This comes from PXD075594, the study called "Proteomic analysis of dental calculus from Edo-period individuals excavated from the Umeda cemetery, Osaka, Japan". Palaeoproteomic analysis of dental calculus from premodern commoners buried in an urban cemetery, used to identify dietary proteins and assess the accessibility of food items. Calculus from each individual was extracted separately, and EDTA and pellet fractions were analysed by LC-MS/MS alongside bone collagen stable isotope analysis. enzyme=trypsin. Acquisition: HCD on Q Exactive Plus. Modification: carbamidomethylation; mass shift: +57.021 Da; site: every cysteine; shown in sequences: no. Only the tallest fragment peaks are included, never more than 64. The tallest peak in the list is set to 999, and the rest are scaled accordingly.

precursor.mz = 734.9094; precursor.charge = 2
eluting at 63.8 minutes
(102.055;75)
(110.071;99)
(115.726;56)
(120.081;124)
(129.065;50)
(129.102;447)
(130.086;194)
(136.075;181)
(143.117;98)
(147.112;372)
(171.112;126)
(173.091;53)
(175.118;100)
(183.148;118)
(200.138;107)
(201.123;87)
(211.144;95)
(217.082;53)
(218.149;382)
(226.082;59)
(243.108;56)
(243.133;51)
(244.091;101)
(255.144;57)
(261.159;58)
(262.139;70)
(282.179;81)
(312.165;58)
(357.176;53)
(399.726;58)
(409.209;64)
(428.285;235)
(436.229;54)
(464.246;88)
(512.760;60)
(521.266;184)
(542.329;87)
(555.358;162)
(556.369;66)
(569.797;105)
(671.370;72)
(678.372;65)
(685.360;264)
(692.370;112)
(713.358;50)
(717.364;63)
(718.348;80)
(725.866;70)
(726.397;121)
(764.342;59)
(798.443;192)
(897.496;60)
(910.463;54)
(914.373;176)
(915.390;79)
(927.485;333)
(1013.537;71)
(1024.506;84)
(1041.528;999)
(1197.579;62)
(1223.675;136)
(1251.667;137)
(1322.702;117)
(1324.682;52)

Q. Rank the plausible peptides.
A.
1. RAIQSEIENPLAK, 99%

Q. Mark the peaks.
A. 1041.528 b9, 129.102 y1-18, 218.149 y2, 147.112 y1, 927.485 b8, 685.360 b6, 428.285 y4, 130.086 y1-17, 798.443 b7, 521.266 b9^2, 1251.667 b11, 1223.675 a11, 726.397 p-17^2, 183.148 PL-28 internal, 1322.702 b12, 200.138 y2-18, 569.797 b10^2, 244.091 EN internal, 211.144 PL internal, 464.246 b8^2, 542.329 y5, 201.123 y2-17, 1024.506 b9-17, 282.179 PLA internal, 102.055 Imm-E, 671.370 y6, 1013.537 a9, 226.082 EN-18 internal, 399.726 b7^2, 910.463 b8-17, 217.082 SE internal, 357.176 IEN internal, 243.133 EI internal